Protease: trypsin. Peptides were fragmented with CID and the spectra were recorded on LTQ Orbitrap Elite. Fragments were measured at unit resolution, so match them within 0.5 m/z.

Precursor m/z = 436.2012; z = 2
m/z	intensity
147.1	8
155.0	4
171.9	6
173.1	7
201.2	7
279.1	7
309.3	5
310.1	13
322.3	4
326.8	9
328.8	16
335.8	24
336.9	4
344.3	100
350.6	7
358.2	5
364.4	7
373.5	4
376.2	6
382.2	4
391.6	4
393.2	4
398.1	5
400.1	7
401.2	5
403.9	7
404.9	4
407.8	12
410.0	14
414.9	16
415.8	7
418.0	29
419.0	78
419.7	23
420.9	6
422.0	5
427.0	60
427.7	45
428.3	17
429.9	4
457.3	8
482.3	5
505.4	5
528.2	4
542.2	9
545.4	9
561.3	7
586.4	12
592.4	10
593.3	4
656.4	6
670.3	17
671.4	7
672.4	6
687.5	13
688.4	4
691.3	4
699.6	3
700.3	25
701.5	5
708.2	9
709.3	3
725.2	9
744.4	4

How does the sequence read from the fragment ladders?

The precursor is at m/z 436.2012, its charge is 2+, and its neutral mass is 870.388 Da.

y ions read from the C-terminal end; the starting point is water plus a proton (19.018):
y1 147.1: +128.1 = K/Q
y2 310.1: +163.0 = Y
y3 457.3: +147.2 = F
y4 586.4: +129.1 = E
y5 700.3: +113.9 = N
Gap between the last y ion and the whole peptide (MH+): 171.1 = possibly G + N

Partial sequence: <171.1>NEFY(K/Q).

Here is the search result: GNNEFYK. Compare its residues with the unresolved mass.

GN weighs 171.064, for the gap of 171.1.
Total: 870.387 Da calculated, 870.388 Da from the precursor.

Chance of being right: 99%
Ions assigned:
y1 +K	147.1
y2 +Y	310.1
y3 +F	457.3
y4 +E	586.4
y5 +N	700.3
y6++ +N	407.8
b6	725.2
b2-NH3	155.0
b4-NH3	398.1
b6-NH3	708.2
p-H2O++	427.0
y5 iso1	701.5
b6-NH3 iso1	709.3